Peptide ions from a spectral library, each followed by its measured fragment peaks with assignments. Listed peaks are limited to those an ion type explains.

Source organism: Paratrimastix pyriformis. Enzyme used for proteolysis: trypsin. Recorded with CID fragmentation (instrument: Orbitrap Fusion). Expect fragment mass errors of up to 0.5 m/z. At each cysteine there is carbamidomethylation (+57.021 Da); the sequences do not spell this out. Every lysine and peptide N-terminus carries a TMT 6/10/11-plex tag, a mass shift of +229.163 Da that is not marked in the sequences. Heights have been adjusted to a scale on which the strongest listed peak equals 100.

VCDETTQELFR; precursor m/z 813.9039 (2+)
<peaks>
301.32 <7> <a1>;
329.41 <13> <b1>;
435.30 <20> <y3>;
489.07 <12> <b2>;
604.23 <100> <b3>;
605.26 <8> <b3 isotope>;
692.31 <5> <y5>;
705.24 <5> <a4>;
733.21 <30> <b4>;
793.43 <11> <y6>;
804.78 <37> <p-H2O++>;
834.31 <17> <b5>;
894.45 <21> <y7>;
935.41 <17> <b6>;
1005.45 <7> <y8-H2O>;
1023.62 <95> <y8>;
1045.43 <5> <b7-H2O>;
1063.52 <12> <b7>;
1120.52 <7> <y9-H2O>;
1138.54 <11> <y9>;
1192.57 <45> <b8>;
1298.61 <47> <y10>;
1305.73 <20> <b9>;
1452.78 <12> <b10>
</peaks>
Match probability: 0.99

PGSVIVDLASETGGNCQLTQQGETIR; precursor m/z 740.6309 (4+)
<peaks>
389.30 <21> <y3>;
518.26 <13> <y4>;
570.20 <12> <b4>;
683.41 <21> <b5>;
684.44 <10> <b5 isotope>;
703.31 <28> <y6>;
719.52 <48> <b13-H2O++>;
781.55 <100> <y14++>;
831.66 <73> <y7>;
896.47 <23> <y16++>;
897.43 <34> <b7>;
898.42 <14> <b7 isotope>;
932.62 <29> <y8>;
940.37 <99> <y17++>;
1014.65 <16> <b18++>;
1081.73 <22> <b9>;
1082.78 <11> <b9 isotope>
</peaks>
Match probability: 0.99

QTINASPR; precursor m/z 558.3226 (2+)
<peaks>
175.10 <7> <y1>;
255.08 <22> <y2-NH3>;
272.22 <9> <y2>;
330.29 <9> <a1>;
358.25 <22> <b1>;
430.19 <8> <y4>;
441.25 <5> <b2-H2O>;
459.19 <12> <b2>;
544.24 <8> <y5 or a3>;
549.45 <100> <p-H2O++>;
572.27 <11> <b3>;
686.34 <21> <b4>;
757.29 <18> <b5>;
758.31 <37> <y7>;
759.28 <3> <y7 isotope>;
844.36 <50> <b6>;
941.50 <4> <b7>
</peaks>
Match probability: 0.99

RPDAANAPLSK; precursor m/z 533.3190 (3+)
<peaks>
299.74 <33> <b3++>;
335.25 <2> <b4++>;
337.25 <17> <y4++>;
370.79 <2> <b5++>;
372.64 <2> <y5++>;
376.29 <6> <y1>;
377.33 <1> <y1 isotope>;
427.83 <38> <b6++>;
463.34 <100> <y2 or b7++>;
511.89 <15> <b8++>;
527.60 <24> <p-H2O+++>;
568.28 <13> <b9++>;
576.30 <13> <y3>;
577.35 <3> <y3 isotope>;
598.24 <3> <b3>;
611.97 <3> <b10++>;
673.33 <50> <y4>;
674.46 <13> <y4 isotope>;
722.44 <18> <b5-H2O>;
744.34 <5> <y5>;
745.52 <1> <y5 isotope>;
854.40 <5> <b6>;
855.46 <1> <b6 isotope>;
925.71 <18> <b7>;
1000.50 <7> <y8>;
1001.67 <2> <y8 isotope>
</peaks>
Match probability: 0.99